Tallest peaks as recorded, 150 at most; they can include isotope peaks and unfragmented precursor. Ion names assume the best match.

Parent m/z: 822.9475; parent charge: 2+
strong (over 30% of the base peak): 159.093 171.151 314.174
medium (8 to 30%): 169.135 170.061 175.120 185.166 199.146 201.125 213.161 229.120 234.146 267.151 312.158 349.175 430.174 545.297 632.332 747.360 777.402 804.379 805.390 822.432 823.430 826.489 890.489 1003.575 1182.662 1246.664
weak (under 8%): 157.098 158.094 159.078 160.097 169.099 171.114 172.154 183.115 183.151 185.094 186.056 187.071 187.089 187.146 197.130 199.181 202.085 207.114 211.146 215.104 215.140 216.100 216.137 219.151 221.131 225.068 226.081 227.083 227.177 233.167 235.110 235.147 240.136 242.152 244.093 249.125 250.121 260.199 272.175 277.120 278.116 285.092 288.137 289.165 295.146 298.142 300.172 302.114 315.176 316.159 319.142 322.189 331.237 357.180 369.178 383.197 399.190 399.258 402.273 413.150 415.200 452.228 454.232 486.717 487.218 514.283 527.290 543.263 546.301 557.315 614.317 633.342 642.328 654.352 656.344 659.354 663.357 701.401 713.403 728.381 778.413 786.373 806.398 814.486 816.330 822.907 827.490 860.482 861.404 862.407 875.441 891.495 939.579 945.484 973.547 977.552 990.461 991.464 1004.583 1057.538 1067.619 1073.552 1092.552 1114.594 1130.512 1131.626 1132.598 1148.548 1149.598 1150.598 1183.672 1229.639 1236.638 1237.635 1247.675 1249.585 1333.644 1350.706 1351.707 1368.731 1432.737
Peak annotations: [(260.199, "y2"), (331.237, "y3"), (402.273, "y4"), (663.357, "y6"), (777.402, "y7"), (890.489, "y8"), (1003.575, "y9"), (1131.626, "y10"), (1246.664, "y11"), (1432.737, "y12"), (213.161, "b2"), (642.328, "b5"), (713.403, "y7-CH4SO"), (826.489, "y8-CH4SO"), (1114.594, "y10-NH3"), (1182.662, "y11-CH4SO"), (1229.639, "y11-NH3"), (1368.731, "y12-CH4SO"), (185.166, "a2"), (357.180, "internal DQL"), (415.200, "internal LWD"), (430.174, "internal WDQ"), (543.263, "internal LWDQ"), (159.093, "W immonium"), (160.097, "W immonium isotope"), (827.490, "y8-CH4SO isotope"), (891.495, "y8 isotope"), (1004.583, "y9 isotope"), (1183.672, "y11-CH4SO isotope"), (1247.675, "y11 isotope")]
Candidate sequences:
* VLWDQLLNNM[Oxidation]AALK, probability 99%
PTMs: oxidation on M10
Elemental formula: C74H121N19O21S
Theoretical neutral mass: 1643.8705 Da
Share of listed intensity explained: 28%
Observed mass: 1643.880 Da
Order not shown by the fragments: V1-L2, N9-M10, L13-K14
Likely co-fragmented peptide: FFNSGDYIQAVLDR (2+, m/z 822.91): y1 175.120, b2 295.146, y6 701.401, y7 814.486, y8 977.552, y10 1149.598, y11 1236.638

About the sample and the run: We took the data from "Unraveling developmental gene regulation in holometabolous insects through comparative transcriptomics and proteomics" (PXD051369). organism=Bombyx mori. Sample conditions: material: whole animal; time: egg, freshly laid (white); stage: egg. Protease used: trypsin. Fragmentation by HCD; spectra measured on Orbitrap Exploris 480.